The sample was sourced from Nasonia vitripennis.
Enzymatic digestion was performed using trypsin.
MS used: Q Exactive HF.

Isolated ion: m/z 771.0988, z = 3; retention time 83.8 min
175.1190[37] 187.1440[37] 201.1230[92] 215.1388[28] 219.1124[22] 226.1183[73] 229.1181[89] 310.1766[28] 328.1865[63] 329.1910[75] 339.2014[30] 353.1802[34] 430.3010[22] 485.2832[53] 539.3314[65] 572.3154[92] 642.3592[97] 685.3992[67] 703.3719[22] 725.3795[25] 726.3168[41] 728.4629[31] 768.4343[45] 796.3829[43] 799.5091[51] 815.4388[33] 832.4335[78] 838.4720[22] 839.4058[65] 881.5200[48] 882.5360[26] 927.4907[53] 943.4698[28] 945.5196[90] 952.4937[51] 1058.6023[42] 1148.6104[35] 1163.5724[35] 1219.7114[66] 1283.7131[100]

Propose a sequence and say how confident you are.
EVVLSAGSIATPQILM(+15.99)LSGVGPR
Probability: 90%
Lower-ranked matches: none found

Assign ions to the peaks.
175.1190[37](y1) 187.1440[37](?) 201.1230[92](a2) 215.1388[28](?) 219.1124[22](?) 226.1183[73](internal-PQ) 229.1181[89](b2) 310.1766[28](b3-H2O) 328.1865[63](b3) 329.1910[75](y3) 339.2014[30](internal-PQI) 353.1802[34](?) 430.3010[22](?) 485.2832[53](y5) 539.3314[65](?) 572.3154[92](y6) 642.3592[97](y12(2+)) 685.3992[67](y7) 703.3719[22](?) 725.3795[25](b8-H2O) 726.3168[41](?) 728.4629[31](?) 768.4343[45](y8-CH4SO) 796.3829[43](?) 799.5091[51](?) 815.4388[33](?) 832.4335[78](y8) 838.4720[22](b9-H2O) 839.4058[65](?) 881.5200[48](y9-CH4SO) 882.5360[26](?) 927.4907[53](?) 943.4698[28](?) 945.5196[90](y9) 952.4937[51](?) 1058.6023[42](y10) 1148.6104[35](?) 1163.5724[35](?) 1219.7114[66](y12-CH4SO) 1283.7131[100](y12)

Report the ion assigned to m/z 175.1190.
m/z 175.1190 is due to y1, that is, the last residue (R), charge 1+.

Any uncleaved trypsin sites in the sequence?
None were missed.